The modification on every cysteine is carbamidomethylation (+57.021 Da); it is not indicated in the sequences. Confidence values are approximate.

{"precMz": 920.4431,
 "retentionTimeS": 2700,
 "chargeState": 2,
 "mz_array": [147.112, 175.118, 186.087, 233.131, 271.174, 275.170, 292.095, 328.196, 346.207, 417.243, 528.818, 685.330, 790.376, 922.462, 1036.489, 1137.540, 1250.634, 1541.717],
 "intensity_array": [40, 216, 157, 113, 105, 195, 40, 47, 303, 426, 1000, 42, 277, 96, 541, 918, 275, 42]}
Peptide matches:
#1 GAGLGSM[Oxidation]ITDEEFVAAGAK | 99%
Modifications: oxidation on M7
Elemental formula: C78H126N20O29S
Calculated mass: 1838.8720 Da
Share of listed intensity explained: 57%
Backbone bonds with an ion: 8 of 18
Residues whose order the peaks leave open: G1-G3, G5-I8, D10-V14, G17-A18
Ion assignments: 147.112 -> y_1; 186.087 -> b_3; 275.170 -> y_3; 292.095 -> internal GSM[Oxidation]; 328.196 -> y_4-H2O; 346.207 -> y_4; 417.243 -> y_5; 685.330 -> b_8-H2O; 1036.489 -> y_10; 1137.540 -> y_11; 1541.717 -> y_15

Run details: The peptides come from proteins digested with trypsin. Data were collected on Q Exactive.